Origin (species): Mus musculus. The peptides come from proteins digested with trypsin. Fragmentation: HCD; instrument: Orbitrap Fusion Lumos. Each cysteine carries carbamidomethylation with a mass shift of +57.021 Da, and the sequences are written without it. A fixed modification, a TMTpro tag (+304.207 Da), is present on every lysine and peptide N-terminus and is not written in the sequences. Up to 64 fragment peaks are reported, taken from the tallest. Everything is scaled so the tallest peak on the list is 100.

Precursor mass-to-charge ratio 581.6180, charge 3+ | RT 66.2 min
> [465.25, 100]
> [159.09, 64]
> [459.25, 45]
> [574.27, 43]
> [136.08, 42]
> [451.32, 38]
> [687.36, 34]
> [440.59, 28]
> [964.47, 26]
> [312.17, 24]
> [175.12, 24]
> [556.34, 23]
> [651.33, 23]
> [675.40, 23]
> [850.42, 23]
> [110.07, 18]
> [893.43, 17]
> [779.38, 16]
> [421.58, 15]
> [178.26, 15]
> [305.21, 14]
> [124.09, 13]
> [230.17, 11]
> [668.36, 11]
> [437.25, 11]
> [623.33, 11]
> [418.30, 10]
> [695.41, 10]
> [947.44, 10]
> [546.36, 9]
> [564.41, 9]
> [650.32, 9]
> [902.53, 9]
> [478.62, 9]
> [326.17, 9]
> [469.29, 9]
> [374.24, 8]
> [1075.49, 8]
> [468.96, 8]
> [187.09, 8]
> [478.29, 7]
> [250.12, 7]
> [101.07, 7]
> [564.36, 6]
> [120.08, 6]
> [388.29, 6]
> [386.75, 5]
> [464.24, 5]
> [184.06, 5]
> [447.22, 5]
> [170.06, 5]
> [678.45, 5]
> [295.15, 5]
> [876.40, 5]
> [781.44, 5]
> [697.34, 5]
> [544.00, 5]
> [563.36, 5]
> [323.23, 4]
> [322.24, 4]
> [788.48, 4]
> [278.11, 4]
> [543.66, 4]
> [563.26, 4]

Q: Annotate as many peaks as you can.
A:
175.12	y1
459.25	y3
574.27	y4
687.36	y5
850.42	y6
964.47	y7
465.25	b1
651.33	b2
779.38	b3
893.43	b4
295.15	y2-NH3
947.44	y7-NH3
1075.49	y8-NH3
876.40	b4-NH3
437.25	a1
623.33	a2
250.12	int. NY-CO
278.11	int. NY
101.07	immonium Q
110.07	immonium H
120.08	immonium F
136.08	immonium Y
159.09	immonium W
305.21	cleaved tag

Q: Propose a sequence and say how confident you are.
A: CWQNYLDFHR, probability 0.99

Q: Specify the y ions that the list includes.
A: y1, y3, y4, y5, y6 and y7.